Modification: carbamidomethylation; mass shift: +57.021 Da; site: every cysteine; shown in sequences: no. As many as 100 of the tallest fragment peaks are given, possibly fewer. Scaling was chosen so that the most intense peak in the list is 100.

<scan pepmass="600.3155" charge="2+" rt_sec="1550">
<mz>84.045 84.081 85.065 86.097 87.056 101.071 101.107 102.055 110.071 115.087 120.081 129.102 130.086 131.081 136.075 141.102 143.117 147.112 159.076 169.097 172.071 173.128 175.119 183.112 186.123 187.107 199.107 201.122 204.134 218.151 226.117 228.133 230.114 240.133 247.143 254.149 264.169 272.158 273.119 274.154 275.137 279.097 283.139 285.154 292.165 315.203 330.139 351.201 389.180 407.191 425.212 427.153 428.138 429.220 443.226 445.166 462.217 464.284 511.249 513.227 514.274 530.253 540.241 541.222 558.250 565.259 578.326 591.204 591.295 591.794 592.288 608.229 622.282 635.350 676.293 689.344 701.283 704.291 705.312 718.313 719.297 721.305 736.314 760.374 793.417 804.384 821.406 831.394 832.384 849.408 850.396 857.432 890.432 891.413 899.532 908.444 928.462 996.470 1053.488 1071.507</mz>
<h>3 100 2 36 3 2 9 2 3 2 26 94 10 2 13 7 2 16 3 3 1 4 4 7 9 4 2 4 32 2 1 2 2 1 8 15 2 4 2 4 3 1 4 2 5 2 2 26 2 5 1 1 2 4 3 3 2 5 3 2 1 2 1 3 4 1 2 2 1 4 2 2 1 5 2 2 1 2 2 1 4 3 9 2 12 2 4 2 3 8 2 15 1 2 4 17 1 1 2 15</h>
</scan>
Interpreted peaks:
- immonium E-H2O, 84.045
- immonium K-NH3, 84.081
- immonium L/I, 86.097
- immonium N, 87.056
- immonium K, 101.107
- immonium E, 102.055
- y1-H2O, 129.102
- y1-NH3, 130.086
- y1, 147.112
- a2, 173.128
- b2-H2O, 183.112
- b2, 201.122
- y2, 218.151
- b3-H2O, 254.149
- b3, 272.158
- y8^2, 429.220
- y4, 462.217
- precursor-NH3^2, 591.794
- y6, 689.344
- y7, 760.374
- y8, 857.432
- y9, 928.462
Best candidate: LSAAPANIDEAK
Confidence in the match: almost certain
Modified residues: none; Monoisotopic mass: 1198.6194 Da; Intensity explained: 50%; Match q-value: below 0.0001; From protein: Uncharacterized protein (PTTT1_LOCUS41181, A0A8J9SFN4); Neutral mass: 1198.616 Da

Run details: The analysed material came from Phaeodactylum tricornutum. The sample: material: cells. The peptides come from proteins digested with trypsin. Run on Q Exactive Plus.